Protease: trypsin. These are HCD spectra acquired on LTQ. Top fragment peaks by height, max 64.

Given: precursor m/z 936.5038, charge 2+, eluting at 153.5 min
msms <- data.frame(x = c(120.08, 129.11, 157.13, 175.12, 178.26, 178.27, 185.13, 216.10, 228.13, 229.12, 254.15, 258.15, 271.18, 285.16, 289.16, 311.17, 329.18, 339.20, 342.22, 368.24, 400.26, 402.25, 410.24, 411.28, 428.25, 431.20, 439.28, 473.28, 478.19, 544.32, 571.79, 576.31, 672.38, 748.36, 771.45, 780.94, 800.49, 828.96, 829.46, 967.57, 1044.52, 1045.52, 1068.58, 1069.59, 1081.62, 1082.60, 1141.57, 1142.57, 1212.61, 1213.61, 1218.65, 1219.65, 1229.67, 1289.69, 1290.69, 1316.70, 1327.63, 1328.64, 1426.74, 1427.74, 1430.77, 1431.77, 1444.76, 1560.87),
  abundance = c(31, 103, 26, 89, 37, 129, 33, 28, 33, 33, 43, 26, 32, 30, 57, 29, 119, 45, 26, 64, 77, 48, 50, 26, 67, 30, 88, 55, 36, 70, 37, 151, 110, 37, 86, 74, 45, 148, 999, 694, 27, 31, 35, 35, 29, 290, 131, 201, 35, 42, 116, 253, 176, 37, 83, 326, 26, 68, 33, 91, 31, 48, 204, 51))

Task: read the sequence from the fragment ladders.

Precursor m/z = 936.5038, charge = 2+, neutral mass = 1870.993 Da.

The y ladder begins at 19.018 (water plus a proton) and is read from the C-terminus:
y1 175.12: +156.10 = R
y2 289.16: +114.04 = N
y3 402.25: +113.09 = L/I
y4 473.28: +71.03 = A
y5 544.32: +71.04 = A
y6 672.38: +128.06 = Q
y7 771.45: +99.07 = V
y9 967.57: +196.12 = possibly P + V
y10 1082.60: +115.03 = D
y11 1229.67: +147.07 = F
y12 1316.70: +87.03 = S
y13 1444.76: +128.06 = Q
How far from the last y ion to MH+? 427.24 = residues not identified by this step

b series, read from the N-terminus, starting from a proton (1.007):
b? 329.18: +328.17 = residues not identified by this step
b? 428.25: +99.07 = V

Sequence with mass gaps: [328.17]VQSFD[196.12]VQAALNR. L stands for leucine or isoleucine, which have the same mass.

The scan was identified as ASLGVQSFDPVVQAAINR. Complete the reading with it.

328.17 = ASLG (calculated 328.175)
196.12 = PV (calculated 196.121)
Calculated mass 1870.990 Da; observed 1870.993 Da.

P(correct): 0.99
Peak assignments: [(175.12, "y1"), (289.16, "y2"), (402.25, "y3"), (473.28, "y4"), (544.32, "y5"), (672.38, "y6"), (771.45, "y7"), (967.57, "y9"), (1082.60, "y10"), (1229.67, "y11"), (1316.70, "y12"), (1444.76, "y13"), (329.18, "b4"), (428.25, "b5"), (1426.74, "y13-H2O"), (1427.74, "y13-NH3"), (254.15, "b3-H2O"), (311.17, "b4-H2O"), (410.24, "b5-H2O"), (400.26, "a5"), (157.13, "AI-CO internal"), (185.13, "AI internal"), (216.10, "QS internal"), (228.13, "VQ internal"), (258.15, "SLG internal"), (285.16, "GVQ internal"), (478.19, "QSFD internal"), (120.08, "immonium F")]